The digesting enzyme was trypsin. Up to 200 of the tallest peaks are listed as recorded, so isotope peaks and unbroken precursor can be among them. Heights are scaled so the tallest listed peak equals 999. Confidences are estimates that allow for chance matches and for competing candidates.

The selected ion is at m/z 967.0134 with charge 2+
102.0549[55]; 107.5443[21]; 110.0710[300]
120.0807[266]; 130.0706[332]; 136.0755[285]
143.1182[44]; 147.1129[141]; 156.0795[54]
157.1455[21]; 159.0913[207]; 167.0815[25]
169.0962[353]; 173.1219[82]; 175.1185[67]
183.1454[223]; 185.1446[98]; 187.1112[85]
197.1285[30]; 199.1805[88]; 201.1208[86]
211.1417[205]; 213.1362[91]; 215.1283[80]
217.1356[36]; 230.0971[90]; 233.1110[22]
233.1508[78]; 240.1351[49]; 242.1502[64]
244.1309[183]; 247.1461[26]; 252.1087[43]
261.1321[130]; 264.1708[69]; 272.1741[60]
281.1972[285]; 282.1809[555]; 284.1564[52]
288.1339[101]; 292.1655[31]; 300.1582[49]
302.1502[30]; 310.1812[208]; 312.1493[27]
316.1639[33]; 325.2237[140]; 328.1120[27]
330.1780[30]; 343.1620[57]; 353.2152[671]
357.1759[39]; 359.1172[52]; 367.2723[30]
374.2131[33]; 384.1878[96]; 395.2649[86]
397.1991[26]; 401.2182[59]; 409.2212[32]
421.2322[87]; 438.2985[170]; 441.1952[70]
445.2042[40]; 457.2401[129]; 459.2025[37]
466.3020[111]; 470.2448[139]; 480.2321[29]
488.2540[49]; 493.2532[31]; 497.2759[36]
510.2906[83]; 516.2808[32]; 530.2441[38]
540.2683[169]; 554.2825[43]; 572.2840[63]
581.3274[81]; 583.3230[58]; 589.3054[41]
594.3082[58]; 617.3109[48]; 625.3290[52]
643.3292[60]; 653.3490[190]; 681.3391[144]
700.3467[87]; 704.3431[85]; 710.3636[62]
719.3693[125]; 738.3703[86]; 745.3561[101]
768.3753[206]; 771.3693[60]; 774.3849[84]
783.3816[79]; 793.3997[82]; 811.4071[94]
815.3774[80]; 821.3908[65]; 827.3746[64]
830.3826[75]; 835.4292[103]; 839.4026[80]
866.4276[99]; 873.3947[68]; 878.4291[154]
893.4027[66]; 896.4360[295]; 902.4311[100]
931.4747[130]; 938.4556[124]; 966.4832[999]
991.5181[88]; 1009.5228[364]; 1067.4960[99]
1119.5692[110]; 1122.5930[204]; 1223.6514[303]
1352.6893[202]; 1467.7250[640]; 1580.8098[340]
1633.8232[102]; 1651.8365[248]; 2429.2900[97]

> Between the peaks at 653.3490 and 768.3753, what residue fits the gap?
Observed difference: 115.0263. Matching residue: aspartate (D). Residue mass: 115.0269.

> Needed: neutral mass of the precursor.
Evaluating 2 × (m/z − 1.00728) gives 1932.012 Da.

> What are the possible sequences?
#1 APLAIDETLLQDLTEYK: firm

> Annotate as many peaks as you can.
102.05 [E immonium], 136.08 [Y immonium], 147.11 [y1], 169.10 [b2], 211.14 [internal PL], 242.15 [internal LQ], 264.17 [b3-H2O], 282.18 [b3], 292.17 [y2-H2O], 310.18 [y2], 325.22 [a4], 353.22 [b4], 357.18 [internal LQD], 395.26 [internal PLAI], 466.30 [b5], 510.29 [internal PLAID], 540.27 [y4], 581.33 [b6], 653.35 [y5], 710.36 [b7], 768.38 [y6], 793.40 [b8-H2O], 811.41 [b8], 878.43 [y7-H2O], 896.44 [y7], 931.47 [y16++], 991.52 [y8-H2O], 1009.52 [y8], 1122.59 [y9], 1223.65 [y10], 1352.69 [y11], 1467.73 [y12], 1580.81 [y13], 1633.82 [y14-H2O], 1651.84 [y14]

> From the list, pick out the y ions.
y1, y2, y4, y5, y6, y7, y8, y9, y10, y11, y12, y13, y14 and y16.